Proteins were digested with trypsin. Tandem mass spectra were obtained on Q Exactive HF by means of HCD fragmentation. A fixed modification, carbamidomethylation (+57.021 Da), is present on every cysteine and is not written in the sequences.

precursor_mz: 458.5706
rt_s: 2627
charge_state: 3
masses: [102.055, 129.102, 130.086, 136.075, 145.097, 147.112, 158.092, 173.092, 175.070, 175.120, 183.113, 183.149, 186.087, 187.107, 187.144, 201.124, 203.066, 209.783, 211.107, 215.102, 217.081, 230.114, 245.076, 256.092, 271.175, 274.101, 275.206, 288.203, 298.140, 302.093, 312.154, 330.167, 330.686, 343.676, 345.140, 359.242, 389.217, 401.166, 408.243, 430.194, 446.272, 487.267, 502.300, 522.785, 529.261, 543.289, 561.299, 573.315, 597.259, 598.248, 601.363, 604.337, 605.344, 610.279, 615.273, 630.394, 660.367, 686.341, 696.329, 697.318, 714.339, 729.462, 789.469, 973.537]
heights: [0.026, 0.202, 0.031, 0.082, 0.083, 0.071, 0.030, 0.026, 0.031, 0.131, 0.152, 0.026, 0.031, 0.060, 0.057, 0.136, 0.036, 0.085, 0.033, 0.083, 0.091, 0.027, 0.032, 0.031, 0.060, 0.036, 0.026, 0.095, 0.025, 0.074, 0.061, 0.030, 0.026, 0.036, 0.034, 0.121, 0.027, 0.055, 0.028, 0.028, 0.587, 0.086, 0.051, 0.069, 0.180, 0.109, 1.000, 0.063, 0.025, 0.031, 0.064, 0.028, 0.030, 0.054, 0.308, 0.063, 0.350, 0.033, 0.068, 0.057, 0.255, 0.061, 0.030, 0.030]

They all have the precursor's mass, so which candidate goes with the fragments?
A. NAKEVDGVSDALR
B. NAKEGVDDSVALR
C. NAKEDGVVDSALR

Candidate C. b and y ions matched to peaks: 8 for A, 7 for B and 10 for C.

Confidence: 99%
Identified fragments: 102.055 -> E immonium, 158.092 -> a2, 175.070 -> internal-DS-CO, 175.120 -> y1, 186.087 -> b2, 187.107 -> internal-VD-CO, 203.066 -> internal-DS, 215.102 -> internal-VD, 217.081 -> internal-ED-CO, 245.076 -> internal-ED, 256.092 -> internal-DSA-H2O, 271.175 -> y2-NH3, 274.101 -> internal-DSA, 288.203 -> y2, 330.686 -> y6^2, 359.242 -> y3, 401.166 -> internal-EDGV, 430.194 -> internal-KEDG, 446.272 -> y4, 543.289 -> y5-H2O, 561.299 -> y5, 597.259 -> b6-H2O, 598.248 -> b6-NH3, 615.273 -> b6, 660.367 -> y6, 686.341 -> a7, 696.329 -> b7-H2O, 697.318 -> b7-NH3, 714.339 -> b7